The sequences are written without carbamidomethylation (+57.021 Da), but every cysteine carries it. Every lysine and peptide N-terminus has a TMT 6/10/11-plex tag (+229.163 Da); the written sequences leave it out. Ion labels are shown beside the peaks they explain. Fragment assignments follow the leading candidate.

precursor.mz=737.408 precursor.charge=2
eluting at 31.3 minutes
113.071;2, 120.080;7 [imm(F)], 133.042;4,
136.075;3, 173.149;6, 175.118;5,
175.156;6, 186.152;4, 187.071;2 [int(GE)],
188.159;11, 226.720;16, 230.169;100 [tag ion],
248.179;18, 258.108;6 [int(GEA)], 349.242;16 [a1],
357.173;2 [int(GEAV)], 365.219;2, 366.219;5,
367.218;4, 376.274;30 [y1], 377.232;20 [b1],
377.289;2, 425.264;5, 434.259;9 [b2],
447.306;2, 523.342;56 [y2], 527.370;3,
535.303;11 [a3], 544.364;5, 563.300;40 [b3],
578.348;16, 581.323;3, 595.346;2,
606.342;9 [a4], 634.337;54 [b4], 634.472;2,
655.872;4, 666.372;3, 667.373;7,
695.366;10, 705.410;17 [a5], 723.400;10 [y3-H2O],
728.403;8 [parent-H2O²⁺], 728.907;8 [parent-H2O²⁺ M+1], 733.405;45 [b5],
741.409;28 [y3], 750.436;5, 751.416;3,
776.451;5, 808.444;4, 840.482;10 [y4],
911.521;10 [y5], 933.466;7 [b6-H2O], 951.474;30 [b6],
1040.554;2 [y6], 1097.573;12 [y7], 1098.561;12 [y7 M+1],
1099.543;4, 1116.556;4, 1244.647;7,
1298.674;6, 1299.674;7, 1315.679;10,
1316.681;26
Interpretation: FGEAVW(diox)FK [90%]
Calculated monoisotopic mass: 1472.8069 Da | Cleavages seen: 7 of 7 | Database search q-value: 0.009 | Precursor neutral mass: 1472.801 Da

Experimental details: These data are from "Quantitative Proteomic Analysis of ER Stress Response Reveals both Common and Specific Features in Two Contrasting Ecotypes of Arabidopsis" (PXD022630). Material from Arabidopsis thaliana was analysed. The sample: material: whole seedlings. Enzyme: trypsin. Tandem mass spectra were obtained on Q Exactive by means of HCD fragmentation.